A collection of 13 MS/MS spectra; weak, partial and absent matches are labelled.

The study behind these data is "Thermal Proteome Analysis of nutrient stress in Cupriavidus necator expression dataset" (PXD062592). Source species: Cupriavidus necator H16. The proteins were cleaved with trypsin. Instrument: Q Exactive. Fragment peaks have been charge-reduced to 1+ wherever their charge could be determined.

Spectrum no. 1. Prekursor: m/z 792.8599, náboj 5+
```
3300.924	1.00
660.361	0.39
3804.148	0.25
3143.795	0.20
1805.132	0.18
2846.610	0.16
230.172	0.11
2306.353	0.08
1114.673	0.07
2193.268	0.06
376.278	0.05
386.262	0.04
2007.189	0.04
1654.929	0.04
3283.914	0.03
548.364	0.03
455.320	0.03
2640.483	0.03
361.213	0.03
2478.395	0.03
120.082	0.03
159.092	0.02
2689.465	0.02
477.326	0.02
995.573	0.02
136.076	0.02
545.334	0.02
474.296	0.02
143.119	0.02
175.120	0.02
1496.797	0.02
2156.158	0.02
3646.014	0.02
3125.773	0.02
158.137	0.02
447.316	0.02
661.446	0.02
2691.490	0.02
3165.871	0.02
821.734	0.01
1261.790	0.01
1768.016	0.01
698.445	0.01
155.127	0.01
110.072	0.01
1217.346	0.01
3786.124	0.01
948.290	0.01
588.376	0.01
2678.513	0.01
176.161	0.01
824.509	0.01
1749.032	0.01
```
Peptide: [+229.1629]-MLADPK[+229.1629]PASLGDIWSDWK[+229.1629]K[+229.1629]NEITAK[+229.1629]
Posterior probability: 0.99
Runners-up: nothing close
Modifications: a TMT 6/10/11-plex tag on the N-terminus, a TMT 6/10/11-plex tag on K6, a TMT 6/10/11-plex tag on K18, a TMT 6/10/11-plex tag on K19 and a TMT 6/10/11-plex tag on K25; Calculated monoisotopic mass: 3959.2569 Da; Explained intensity: 74%; Protein match: Hypothetical lipoprotein (H16_B2304, Q0JYT8); Location: 46-70
Ion assignments: 376.278 = y1 | 447.316 = y2 | 548.364 = y3 | 661.446 = y4 | 1261.790 = y7 | 1805.132 = y9 | 2007.189 = y11 | 2193.268 = y12 | 2306.353 = y13 | 2478.395 = y15 | 2678.513 = y17 | 2846.610 = y19 | 3300.924 = y21 | 361.213 = b1 | 474.296 = b2 | 545.334 = b3 | 660.361 = b4 | 1114.673 = b6 | 1654.929 = b12 | 1768.016 = b13 | 2156.158 = b16 | 3283.914 = y21-17 | 455.320 = internal PK[+229.1629] | 159.092 = W immonium | 230.172 = intact tag

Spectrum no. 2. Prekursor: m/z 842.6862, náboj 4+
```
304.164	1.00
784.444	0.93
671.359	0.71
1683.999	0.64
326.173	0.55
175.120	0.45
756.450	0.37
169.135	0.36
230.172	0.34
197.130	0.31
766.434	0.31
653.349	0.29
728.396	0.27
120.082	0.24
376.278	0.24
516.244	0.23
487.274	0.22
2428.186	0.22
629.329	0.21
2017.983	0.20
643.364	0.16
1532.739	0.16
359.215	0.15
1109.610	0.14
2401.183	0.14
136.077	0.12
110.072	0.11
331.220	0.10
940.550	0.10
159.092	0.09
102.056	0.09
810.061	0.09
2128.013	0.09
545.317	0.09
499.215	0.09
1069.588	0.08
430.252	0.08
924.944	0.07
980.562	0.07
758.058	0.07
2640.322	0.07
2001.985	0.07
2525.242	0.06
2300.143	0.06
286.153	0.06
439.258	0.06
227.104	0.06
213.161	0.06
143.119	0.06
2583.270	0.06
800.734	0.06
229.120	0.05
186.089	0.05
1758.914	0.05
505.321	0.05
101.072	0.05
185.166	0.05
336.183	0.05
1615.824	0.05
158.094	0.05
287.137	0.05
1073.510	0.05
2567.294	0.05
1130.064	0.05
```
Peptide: no peptide assigned

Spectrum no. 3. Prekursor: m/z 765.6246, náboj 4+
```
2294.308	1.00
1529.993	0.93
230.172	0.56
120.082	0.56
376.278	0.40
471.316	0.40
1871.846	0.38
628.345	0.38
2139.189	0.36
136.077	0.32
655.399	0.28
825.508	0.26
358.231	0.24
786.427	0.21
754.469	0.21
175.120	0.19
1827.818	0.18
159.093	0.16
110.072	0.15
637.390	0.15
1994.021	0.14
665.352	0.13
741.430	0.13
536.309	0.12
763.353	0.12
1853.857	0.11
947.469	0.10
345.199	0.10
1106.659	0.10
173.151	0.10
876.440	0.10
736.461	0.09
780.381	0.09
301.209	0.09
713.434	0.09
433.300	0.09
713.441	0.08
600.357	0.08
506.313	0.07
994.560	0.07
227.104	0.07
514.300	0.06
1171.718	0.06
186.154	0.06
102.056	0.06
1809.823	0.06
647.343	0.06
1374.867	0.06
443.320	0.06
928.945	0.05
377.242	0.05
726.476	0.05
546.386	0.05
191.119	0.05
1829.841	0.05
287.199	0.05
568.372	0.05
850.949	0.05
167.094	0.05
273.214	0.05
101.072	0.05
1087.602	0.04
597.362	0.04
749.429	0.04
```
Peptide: no peptide assigned

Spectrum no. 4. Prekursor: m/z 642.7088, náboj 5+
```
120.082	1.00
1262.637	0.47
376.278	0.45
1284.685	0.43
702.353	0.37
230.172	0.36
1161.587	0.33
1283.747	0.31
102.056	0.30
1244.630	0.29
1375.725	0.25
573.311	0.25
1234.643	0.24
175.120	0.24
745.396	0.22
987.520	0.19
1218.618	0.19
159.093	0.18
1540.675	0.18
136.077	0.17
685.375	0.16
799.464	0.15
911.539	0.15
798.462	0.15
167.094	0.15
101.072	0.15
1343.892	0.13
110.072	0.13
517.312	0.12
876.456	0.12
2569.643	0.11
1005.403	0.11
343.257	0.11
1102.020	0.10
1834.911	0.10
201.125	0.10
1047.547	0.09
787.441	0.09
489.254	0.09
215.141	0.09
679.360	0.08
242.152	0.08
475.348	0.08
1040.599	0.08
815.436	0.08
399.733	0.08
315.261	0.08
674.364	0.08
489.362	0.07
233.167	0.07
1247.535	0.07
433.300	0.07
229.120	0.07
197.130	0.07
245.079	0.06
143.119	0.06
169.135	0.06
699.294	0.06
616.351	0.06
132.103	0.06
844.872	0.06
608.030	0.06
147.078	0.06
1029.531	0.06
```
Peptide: no confident match

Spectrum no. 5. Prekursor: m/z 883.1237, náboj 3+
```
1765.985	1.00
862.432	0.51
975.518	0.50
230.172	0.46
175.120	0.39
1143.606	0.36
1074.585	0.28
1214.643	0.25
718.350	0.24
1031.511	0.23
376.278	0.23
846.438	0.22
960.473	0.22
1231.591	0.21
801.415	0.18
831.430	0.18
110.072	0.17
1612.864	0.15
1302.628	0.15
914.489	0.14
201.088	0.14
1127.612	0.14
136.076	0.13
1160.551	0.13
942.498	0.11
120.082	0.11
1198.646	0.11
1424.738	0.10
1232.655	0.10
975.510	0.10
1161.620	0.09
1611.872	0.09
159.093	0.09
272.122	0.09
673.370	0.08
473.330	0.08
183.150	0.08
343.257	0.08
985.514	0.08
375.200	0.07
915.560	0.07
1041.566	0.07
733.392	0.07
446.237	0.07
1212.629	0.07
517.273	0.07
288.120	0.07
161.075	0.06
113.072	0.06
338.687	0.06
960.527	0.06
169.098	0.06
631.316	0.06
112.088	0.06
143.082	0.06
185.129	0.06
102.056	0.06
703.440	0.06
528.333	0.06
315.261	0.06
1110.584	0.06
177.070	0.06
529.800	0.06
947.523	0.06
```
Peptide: not identified

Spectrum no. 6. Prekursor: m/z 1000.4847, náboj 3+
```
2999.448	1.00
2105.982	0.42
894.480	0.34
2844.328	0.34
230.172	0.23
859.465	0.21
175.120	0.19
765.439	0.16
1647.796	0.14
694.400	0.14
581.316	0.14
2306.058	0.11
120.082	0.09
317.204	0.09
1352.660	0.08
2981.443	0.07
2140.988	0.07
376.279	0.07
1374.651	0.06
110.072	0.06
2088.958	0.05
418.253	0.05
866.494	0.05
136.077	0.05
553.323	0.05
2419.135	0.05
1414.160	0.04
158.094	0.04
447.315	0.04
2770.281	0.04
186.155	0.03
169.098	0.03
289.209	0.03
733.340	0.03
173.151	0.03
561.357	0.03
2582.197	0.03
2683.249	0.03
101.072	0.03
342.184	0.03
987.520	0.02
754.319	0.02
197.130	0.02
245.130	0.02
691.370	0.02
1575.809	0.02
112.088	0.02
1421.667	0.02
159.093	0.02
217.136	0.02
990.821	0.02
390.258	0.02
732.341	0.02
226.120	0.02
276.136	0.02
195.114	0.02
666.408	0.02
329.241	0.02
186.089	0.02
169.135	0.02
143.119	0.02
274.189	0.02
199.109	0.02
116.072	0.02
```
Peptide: [+229.1629]-AEC[+57.0215]LRHYEM[+15.9949]SHDVPGLHRYEVR
Posterior probability: 0.55
Runners-up: nothing close
Ion assignments: 175.120 = y1 | 274.189 = y2 | 859.465 = b5 | 2140.988 = b16 | 158.094 = y1-17 | 2999.448 = precursor | 110.072 = H immonium | 112.088 = R-17 immonium | 136.077 = Y immonium | 230.172 = intact tag

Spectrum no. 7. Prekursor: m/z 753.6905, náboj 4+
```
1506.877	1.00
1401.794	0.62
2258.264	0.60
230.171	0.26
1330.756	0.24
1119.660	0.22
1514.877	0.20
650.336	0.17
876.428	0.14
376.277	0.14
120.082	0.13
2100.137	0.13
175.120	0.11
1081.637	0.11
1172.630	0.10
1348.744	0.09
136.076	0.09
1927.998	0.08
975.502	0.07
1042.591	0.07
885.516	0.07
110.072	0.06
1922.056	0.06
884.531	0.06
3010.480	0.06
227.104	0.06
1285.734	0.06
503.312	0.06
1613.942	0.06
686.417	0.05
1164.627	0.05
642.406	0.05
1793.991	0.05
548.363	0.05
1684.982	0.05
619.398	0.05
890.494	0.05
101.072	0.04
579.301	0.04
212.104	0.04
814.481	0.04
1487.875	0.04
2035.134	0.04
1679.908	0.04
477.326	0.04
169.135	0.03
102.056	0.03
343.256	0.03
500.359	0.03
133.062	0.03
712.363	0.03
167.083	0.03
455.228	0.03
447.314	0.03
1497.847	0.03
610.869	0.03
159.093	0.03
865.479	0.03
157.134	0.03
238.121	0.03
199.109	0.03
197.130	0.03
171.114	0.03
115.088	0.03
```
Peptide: no reliable match

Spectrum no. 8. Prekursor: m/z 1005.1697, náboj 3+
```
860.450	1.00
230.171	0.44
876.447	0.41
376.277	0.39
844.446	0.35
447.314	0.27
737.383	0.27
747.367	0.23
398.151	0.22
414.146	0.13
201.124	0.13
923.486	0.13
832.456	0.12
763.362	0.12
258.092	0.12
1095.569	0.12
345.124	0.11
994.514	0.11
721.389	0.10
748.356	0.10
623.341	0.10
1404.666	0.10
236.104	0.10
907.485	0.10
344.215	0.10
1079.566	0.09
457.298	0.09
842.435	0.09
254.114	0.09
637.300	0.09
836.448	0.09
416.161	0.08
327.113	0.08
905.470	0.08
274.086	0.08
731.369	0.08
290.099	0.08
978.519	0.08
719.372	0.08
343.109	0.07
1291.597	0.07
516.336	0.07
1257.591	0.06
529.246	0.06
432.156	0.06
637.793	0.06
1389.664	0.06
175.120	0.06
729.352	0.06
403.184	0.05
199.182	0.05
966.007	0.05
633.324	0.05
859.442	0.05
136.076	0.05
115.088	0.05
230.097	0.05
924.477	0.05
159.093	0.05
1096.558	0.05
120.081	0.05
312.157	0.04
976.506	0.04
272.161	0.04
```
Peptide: no reliable match

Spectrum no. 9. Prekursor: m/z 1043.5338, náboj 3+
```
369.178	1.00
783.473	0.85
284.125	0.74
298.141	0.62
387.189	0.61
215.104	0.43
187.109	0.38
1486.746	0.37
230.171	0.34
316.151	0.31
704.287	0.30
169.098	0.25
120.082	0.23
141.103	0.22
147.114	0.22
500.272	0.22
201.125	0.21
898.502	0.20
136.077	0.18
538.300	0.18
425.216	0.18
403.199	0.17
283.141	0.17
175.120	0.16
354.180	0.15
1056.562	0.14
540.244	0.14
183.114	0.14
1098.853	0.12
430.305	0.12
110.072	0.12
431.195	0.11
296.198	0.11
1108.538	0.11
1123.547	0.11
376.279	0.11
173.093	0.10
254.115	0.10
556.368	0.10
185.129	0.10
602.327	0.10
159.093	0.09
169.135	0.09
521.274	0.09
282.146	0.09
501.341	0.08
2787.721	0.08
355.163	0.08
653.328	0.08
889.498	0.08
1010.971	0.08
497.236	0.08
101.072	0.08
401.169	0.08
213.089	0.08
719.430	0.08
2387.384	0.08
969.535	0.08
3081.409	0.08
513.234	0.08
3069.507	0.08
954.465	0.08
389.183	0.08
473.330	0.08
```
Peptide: unidentified

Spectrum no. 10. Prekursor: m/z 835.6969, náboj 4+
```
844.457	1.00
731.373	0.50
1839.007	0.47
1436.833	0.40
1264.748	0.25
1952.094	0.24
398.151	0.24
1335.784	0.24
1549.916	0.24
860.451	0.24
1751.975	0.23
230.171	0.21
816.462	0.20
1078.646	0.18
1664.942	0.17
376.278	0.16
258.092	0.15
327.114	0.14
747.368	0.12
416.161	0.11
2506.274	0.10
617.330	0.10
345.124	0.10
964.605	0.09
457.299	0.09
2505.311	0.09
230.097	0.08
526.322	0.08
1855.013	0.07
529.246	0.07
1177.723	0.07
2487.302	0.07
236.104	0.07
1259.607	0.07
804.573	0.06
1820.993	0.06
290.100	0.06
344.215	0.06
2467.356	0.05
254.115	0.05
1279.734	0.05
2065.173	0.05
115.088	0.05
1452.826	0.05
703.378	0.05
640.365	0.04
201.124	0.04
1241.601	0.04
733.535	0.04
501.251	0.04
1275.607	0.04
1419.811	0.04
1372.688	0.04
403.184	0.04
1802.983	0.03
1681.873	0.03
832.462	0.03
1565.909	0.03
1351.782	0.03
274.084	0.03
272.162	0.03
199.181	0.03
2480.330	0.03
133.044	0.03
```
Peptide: none found

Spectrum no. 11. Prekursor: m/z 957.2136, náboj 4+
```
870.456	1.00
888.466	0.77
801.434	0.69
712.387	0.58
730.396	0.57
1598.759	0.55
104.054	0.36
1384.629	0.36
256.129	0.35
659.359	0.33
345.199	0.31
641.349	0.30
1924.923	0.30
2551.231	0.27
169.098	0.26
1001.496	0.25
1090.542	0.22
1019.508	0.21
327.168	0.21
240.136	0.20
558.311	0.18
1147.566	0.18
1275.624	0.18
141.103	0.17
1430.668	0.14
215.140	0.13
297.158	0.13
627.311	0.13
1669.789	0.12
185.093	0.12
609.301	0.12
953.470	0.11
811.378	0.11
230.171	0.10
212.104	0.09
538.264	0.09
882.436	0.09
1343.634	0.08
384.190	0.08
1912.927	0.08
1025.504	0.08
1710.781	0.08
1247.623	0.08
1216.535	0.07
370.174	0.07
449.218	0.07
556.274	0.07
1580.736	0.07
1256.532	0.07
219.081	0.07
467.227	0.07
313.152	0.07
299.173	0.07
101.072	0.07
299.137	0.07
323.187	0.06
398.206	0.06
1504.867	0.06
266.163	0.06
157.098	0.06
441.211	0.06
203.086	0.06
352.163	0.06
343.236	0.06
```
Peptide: no peptide assigned

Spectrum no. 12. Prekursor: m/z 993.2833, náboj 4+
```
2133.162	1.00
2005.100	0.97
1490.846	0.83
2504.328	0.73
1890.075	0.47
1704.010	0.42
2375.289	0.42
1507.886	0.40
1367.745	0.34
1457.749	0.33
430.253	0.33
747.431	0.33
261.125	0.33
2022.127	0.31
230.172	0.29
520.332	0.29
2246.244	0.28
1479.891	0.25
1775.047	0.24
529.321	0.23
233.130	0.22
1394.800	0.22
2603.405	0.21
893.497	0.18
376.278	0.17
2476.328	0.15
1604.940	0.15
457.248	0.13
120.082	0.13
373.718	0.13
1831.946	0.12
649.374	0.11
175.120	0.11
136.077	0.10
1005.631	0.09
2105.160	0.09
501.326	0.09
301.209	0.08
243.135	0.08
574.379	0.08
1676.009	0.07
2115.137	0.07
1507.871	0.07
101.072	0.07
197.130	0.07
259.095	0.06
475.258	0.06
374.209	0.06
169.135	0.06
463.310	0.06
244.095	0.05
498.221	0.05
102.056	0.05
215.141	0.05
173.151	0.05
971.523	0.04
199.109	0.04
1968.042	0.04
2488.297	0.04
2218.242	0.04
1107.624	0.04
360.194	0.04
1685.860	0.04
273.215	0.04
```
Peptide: [+229.1629]-K[+229.1629]FRDQFNLPVADDQLEEVPYITFPEGSK[+229.1629]
Posterior probability: 0.50
Runners-up: [+229.1629]-K[+229.1629]FRDQFNIPVADDQLEEVPYITFPEGSK[+229.1629] (confidence 0.50)
Ion assignments for the first candidate: 376.278 = y1 | 463.310 = y2 | 520.332 = y3 | 649.374 = y4 | 373.718 = y5^2 | 893.497 = y6 | 1107.624 = y8 | 1367.745 = y10 | 1005.631 = b4 | 1394.800 = b7 | 1507.886 = b8 | 1604.940 = b9 | 1704.010 = b10 | 1775.047 = b11 | 1890.075 = b12 | 2005.100 = b13 | 2133.162 = b14 | 2246.244 = b15 | 2375.289 = b16 | 2504.328 = b17 | 2603.405 = b18 | 2115.137 = b14-18 | 1479.891 = a8 | 1676.009 = a10 | 2105.160 = a14 | 2218.242 = a15 | 2476.328 = a17 | 169.135 = internal PV-28 | 197.130 = internal PV | 215.141 = internal IT | 233.130 = internal PY-28 | 243.135 = internal LE | 244.095 = internal DQ | 259.095 = internal EE | 261.125 = internal PY | 360.194 = internal VPY | 374.209 = internal PYI | 475.258 = internal PYIT | 498.221 = internal PVADD | 101.072 = Q immonium | 102.056 = E immonium | 120.082 = F immonium | 136.077 = Y immonium | 230.172 = intact tag

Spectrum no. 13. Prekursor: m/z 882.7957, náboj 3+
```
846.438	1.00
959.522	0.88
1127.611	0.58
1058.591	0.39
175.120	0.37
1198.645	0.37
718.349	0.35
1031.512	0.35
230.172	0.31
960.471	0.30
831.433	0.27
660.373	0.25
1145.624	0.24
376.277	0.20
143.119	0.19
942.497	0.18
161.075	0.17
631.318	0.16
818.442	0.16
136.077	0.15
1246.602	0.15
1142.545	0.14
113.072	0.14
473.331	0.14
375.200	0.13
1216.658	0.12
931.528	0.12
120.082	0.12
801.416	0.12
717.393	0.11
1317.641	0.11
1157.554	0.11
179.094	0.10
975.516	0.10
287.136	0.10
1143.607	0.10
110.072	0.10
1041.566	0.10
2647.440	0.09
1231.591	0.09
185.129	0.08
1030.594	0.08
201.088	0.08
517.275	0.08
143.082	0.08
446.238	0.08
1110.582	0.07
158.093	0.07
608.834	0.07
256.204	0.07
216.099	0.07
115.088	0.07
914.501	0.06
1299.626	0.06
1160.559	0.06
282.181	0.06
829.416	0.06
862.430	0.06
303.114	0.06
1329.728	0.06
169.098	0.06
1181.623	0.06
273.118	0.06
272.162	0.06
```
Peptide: unidentified